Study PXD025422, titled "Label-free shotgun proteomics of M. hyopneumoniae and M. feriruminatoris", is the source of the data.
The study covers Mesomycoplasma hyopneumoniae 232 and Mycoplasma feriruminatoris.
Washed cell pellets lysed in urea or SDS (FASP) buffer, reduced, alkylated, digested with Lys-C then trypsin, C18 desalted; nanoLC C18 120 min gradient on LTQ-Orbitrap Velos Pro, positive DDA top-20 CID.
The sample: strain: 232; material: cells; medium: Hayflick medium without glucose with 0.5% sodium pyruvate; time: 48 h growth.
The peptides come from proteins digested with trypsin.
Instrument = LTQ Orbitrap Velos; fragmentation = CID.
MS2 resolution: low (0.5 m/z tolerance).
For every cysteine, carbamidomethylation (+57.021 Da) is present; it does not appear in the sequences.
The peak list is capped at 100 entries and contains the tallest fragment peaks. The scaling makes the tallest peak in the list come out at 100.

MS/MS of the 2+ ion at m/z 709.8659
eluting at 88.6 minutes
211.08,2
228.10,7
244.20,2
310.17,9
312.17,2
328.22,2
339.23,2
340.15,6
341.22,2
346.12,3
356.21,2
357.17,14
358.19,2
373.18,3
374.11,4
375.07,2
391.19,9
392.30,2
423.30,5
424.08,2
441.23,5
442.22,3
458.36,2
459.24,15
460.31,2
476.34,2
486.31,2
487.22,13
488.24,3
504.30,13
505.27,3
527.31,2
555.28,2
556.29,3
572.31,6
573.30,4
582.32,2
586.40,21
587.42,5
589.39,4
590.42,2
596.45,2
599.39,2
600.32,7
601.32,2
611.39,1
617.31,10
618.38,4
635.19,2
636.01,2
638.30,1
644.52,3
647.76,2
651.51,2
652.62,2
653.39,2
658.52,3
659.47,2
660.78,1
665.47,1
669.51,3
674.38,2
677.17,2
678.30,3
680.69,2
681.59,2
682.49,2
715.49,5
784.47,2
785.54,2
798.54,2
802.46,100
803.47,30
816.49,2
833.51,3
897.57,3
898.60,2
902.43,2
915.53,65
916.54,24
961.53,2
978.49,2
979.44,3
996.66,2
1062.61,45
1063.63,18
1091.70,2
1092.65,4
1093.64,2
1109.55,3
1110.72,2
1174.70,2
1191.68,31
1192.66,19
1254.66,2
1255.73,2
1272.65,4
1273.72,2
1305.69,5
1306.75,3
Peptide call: LNEFLSEYLYK, 99%
Modified residues: none | Calculated mass: 1417.7129 Da | Precursor mass error: +3.0 ppm | Intensity explained: 79% | Bonds covered: 10 of 10 | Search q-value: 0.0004 | Protein match: Ribonuclease III (rnc, Q600P3) | Observed mass: 1417.717 Da
Assignments: 802.46 (y6), 915.53 (y7), 1062.61 (y8), 1191.68 (y9), 803.47 (y6 13C), 916.54 (y7 13C), 586.40 (y4), 1192.66 (y9 13C), 1063.63 (y8 13C), 357.17 (b3), 487.22 (b4-NH3), 504.30 (b4), 617.31 (b5), 310.17 (y2), 600.32 (b5-NH3), 228.10 (b2), 340.15 (b3-NH3), 423.30 (y3), 715.49 (y5), 587.42 (y4 13C), 1305.69 (y10), 618.38 (b5 13C), 1272.65 (b10), 589.39 (a5), 1092.65 (b9-NH3), 488.24 (b4-NH3 13C), 833.51 (b7), 1109.55 (b9), 1306.75 (y10 13C), 979.44 (b8-NH3), 897.57 (y7-H2O), 505.27 (b4 13C), 211.08 (b2-NH3), 996.66 (b8), 601.32 (b5-NH3 13C), 816.49 (b7-NH3), 458.36 (y7^2), 339.23 (b3-H2O), 596.45 (y9^2), 599.39 (b5-H2O), 1273.72 (b10 13C), 476.34 (a4), 898.60 (y7-H2O 13C), 1110.72 (b9 13C), 1093.64 (b9-NH3 13C)